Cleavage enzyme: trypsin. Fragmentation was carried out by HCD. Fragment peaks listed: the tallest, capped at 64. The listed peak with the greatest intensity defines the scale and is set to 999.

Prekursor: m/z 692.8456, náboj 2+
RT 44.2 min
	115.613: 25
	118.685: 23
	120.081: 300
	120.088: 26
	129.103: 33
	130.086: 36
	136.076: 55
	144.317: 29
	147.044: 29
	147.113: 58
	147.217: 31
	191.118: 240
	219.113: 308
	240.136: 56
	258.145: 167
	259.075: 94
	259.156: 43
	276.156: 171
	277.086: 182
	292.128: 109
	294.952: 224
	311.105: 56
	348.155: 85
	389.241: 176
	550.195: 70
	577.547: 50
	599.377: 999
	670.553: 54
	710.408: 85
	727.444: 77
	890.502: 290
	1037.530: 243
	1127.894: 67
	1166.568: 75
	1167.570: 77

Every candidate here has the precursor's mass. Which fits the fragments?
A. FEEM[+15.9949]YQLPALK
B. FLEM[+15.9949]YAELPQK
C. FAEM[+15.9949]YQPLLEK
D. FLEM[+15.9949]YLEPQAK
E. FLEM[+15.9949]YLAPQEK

Option C. b and y ions with a match: 1 for A, 1 for B, 10 for C, 1 for D and 2 for E.

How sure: high
Explained peaks:
y1: 147.113
y2: 276.156
y3: 389.241
y5: 599.377
y6: 727.444
y7: 890.502
y8: 1037.530
y9: 1166.568
b2: 219.113
b3: 348.155
y1-H2O: 129.103
y1-NH3: 130.086
y2-H2O: 258.145
y6-NH3: 710.408
a2: 191.118
EM[+15.9949]-H2O internal: 259.075
EM[+15.9949] internal: 277.086
YQ internal: 292.128
M[+15.9949]Y internal: 311.105
imm F: 120.081
imm Y: 136.076
y9 iso1: 1167.570